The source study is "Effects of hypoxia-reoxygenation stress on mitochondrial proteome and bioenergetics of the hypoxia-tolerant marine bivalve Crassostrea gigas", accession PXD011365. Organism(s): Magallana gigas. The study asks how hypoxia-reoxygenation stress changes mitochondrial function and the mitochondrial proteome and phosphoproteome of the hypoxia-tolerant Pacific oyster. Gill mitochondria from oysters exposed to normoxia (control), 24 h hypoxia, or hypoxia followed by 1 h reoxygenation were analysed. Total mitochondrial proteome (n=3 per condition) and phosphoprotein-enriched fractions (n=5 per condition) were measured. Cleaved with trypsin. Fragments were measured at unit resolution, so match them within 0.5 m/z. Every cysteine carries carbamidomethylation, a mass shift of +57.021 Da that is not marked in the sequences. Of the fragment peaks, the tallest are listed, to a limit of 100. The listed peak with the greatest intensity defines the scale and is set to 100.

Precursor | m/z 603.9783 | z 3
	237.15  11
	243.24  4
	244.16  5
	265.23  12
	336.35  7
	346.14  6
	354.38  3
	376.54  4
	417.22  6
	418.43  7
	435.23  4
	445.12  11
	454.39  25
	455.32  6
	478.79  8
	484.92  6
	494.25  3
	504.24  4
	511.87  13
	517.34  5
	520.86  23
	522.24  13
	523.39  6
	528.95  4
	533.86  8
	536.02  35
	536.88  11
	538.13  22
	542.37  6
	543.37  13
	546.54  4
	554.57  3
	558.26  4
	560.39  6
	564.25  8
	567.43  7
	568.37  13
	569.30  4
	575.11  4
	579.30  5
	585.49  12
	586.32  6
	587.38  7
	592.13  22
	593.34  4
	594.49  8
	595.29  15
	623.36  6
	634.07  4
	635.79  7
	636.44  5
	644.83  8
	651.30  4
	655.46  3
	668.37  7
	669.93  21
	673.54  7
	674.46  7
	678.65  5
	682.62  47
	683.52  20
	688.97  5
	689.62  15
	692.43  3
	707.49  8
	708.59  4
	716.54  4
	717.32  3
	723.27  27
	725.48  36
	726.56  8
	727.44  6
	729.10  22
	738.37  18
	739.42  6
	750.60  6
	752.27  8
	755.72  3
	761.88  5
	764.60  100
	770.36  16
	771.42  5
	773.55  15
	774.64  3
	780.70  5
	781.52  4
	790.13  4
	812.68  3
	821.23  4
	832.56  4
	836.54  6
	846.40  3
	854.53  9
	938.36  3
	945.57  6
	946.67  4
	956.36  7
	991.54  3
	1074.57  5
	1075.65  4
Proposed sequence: TYAWTFWEGTIPLPK 99%
Modified residues: none | Elemental formula: C90H124N18O22 | Precursor mass error: -0.4 ppm | Share of listed intensity explained: 47% | Bonds covered: 11 of 14 | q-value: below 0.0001 | Precursor neutral mass: 1808.913 Da | Residues the ladder does not order: T1-Y2, P12-L13, P14-K15
What each peak is: {"244.16": "y2", "454.39": "y4", "567.43": "y5", "668.37": "y6", "725.48": "y7", "854.53": "y8", "520.86": "y9^2", "644.83": "y11^2", "738.37": "y12^2", "773.55": "y13^2", "265.23": "b2", "522.24": "b4", "623.36": "b5", "770.36": "b6", "956.36": "b7", "543.37": "b8^2", "707.49": "y7-H2O", "511.87": "y9-H2O^2", "585.49": "y10-H2O^2", "729.10": "y12-H2O^2", "764.60": "y13-H2O^2", "504.24": "b4-H2O", "669.93": "b11-H2O^2", "237.15": "a2", "595.29": "a5", "455.32": "y4 13C", "523.39": "b4 13C", "708.59": "y7-H2O 13C", "726.56": "y7 13C", "771.42": "b6 13C"}